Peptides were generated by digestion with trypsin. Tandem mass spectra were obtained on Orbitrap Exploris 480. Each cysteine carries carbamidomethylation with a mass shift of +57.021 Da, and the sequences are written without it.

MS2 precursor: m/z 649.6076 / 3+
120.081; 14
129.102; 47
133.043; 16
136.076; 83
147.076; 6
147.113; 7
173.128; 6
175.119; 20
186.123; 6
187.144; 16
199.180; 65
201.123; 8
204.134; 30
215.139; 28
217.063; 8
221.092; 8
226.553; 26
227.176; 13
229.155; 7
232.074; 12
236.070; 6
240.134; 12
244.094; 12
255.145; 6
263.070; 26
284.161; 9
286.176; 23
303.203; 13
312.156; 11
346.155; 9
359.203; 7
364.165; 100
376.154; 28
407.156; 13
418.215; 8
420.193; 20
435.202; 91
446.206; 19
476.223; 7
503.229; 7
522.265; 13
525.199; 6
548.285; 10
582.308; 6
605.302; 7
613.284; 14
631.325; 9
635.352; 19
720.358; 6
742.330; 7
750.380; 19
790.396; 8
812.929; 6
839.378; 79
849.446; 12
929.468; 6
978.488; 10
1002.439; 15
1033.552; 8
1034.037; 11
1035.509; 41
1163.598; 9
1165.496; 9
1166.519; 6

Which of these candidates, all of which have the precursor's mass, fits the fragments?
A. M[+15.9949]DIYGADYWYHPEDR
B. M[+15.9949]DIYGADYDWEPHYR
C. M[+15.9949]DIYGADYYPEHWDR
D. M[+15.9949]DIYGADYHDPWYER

Option C, M[+15.9949]DIYGADYYPEHWDR. Matched fragment ions of the b and y series: 5 for A, 5 for B, 10 for C and 5 for D.

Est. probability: 0.99
Fragment ions: y1 (175.119); y3 (476.223); y4 (613.284); y5 (742.330); y6 (839.378); y6^2+ (420.193); y7 (1002.439); y8 (1165.496); b2 (263.070); b3 (376.154); b3-CH4SO (312.156); int GAD (244.094); int YGAD (407.156); Y immonium (136.076)